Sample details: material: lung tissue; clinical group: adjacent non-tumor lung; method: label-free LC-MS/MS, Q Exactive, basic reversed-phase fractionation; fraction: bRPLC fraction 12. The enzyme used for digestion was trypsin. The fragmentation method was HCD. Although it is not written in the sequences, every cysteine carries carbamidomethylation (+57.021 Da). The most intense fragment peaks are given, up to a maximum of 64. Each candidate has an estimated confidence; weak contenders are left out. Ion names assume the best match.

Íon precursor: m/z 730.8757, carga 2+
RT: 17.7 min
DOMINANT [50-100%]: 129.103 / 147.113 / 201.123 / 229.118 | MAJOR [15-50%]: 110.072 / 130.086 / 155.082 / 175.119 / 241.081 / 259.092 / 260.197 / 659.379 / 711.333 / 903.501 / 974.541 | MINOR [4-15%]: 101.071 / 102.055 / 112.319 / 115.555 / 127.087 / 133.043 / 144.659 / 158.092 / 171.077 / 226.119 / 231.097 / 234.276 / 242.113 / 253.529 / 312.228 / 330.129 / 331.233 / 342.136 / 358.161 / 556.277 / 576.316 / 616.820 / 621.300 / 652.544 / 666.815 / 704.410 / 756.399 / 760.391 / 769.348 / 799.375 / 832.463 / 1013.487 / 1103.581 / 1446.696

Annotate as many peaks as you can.
101.07 [imm(Q)] | 102.06 [imm(E)] | 129.10 [y1-H2O+] | 130.09 [y1-NH3+] | 147.11 [y1+] | 201.12 [a2+] | 229.12 [b2+] | 260.20 [y2+] | 330.13 [internal EEA] | 331.23 [y3+] | 358.16 [b3+] | 576.32 [y5+] | 616.82 [y11++] | 704.41 [y6+] | 832.46 [y7+] | 903.50 [y8+] | 974.54 [y9+] | 1103.58 [y10+]

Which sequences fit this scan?
VEEEAAQKNMALK
Estimated confidence: very strong

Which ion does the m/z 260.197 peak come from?
The m/z 260.197 peak is y2+, meaning the last 2 residues (LK), charge 1+.

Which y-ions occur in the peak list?
y1, y2, y3, y5, y6, y7, y8, y9, y10 and y11.

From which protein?
Myosin-9 (MYH9, P35579), residues 1092 to 1104.